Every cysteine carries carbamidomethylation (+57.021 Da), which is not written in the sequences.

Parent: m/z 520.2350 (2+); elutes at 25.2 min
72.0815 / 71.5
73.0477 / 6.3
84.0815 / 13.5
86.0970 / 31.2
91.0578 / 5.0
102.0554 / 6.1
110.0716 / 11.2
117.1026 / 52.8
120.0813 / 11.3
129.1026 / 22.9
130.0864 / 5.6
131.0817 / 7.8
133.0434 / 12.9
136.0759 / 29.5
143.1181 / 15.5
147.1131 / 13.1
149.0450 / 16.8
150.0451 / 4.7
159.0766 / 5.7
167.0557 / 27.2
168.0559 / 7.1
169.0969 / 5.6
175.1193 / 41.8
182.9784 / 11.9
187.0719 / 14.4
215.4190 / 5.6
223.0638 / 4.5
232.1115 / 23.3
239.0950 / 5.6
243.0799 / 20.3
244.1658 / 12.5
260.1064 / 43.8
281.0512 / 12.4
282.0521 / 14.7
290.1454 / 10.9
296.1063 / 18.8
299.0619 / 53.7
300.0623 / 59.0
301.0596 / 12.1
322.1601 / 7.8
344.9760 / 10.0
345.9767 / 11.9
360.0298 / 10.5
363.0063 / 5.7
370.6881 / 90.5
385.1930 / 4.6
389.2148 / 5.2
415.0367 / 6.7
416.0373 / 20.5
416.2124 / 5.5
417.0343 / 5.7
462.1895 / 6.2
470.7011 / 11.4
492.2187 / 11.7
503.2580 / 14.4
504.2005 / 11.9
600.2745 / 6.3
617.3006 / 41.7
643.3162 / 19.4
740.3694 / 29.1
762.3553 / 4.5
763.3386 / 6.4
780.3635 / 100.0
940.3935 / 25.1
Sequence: VCYNNVDR, probability 99%
PTMs: only the fixed ones; Monoisotopic mass: 1038.4553 Da; Precursor mass error: +0.2 ppm; Share of listed intensity explained: 37%; Bond coverage: 7 of 7; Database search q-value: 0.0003; Protein match: Uncharacterized protein (Esi_0117_0039, D7FI39); Precursor neutral mass: 1038.455 Da; Stretches of unproven order: none
Interpreted peaks:
72.0815: immonium V
133.0434: immonium C(cam)
136.0759: immonium Y
175.1193: y1
232.1115: a2
260.1064: b2
290.1454: y2
389.2148: y3
462.1895: y7-NH3++
470.7011: y7++
503.2580: y4
600.2745: y5-NH3
617.3006: y5
762.3553: y6-H2O
763.3386: y6-NH3
780.3635: y6
940.3935: y7

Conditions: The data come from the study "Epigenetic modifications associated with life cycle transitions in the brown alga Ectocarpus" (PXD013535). Species sampled: Ectocarpus siliculosus. The sample: strain: Ec32; material: histones from isolated nuclei; extract: acid-extracted histones, SDS-PAGE gel band, protease digest. The protein sample was treated with trypsin for digestion. Acquisition: HCD on Q Exactive HF-X.